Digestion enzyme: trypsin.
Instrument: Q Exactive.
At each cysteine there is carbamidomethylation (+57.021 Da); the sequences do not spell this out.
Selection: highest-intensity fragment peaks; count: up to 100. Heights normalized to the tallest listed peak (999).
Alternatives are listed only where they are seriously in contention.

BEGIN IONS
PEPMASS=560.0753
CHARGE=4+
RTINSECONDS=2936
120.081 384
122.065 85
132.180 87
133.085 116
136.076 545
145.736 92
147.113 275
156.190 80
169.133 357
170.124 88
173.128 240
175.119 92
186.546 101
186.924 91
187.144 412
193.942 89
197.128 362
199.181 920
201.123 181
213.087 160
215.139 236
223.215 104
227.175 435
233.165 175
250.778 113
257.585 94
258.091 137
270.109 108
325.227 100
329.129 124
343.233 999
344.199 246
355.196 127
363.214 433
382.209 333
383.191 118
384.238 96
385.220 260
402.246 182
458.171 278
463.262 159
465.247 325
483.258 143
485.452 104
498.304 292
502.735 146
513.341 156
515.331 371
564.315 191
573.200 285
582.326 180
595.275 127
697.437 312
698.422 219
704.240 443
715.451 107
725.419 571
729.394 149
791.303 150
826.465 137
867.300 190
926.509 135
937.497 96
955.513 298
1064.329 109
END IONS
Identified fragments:
147.113  y1
343.233  y3
513.341  y5
725.419  y7
363.214  y7++
826.465  y8
955.513  y9
227.175  b2
937.497  y9-H2O
199.181  a2
270.109  int. PDG
382.209  int. PVGQ
383.191  int. PDGI
483.258  int. PVGQT
582.326  int. PVGQTV
120.081  imm F
Match: LLPVGQTVFITIETPDGIPVK
ID confidence: fairly confident
PTMs: none
Elemental formula: C105H173N23O30
Theoretical neutral mass: 2236.2719 Da
Bond coverage: 7 of 20
Source protein: Complement C3 (C3, Q2UVX4)
Residues: 155-175
Neutral mass: 2236.272 Da
Residues the ladder does not order: P3-I12, P15-D16, G17-I18, P19-V20